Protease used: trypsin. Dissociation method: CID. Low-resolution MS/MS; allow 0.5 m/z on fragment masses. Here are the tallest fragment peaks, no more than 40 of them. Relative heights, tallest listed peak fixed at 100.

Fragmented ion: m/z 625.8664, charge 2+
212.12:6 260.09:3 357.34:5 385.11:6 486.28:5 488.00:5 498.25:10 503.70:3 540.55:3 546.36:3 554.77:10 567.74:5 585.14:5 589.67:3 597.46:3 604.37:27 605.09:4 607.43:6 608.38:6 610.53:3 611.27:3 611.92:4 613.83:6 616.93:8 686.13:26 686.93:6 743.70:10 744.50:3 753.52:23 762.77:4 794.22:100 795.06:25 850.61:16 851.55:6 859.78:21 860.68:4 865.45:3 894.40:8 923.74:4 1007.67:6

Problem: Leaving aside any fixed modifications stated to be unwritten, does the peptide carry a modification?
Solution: Yes. To be listed: carbamylation on the N-terminus.

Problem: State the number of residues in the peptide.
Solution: 11 residues long.

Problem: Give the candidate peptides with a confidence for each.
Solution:
* (carb)-VGQGLPLWLPK, probability 0.90

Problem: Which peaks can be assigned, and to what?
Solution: y(6) at 753.52 | y(8) at 923.74 | y(10)^2 at 554.77 | b(4) at 385.11 | b(5) at 498.25 | b(8) at 894.40 | b(9) at 1007.67 | parent-H2O^2 at 616.93

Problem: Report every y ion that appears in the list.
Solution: y6, y8 and y10.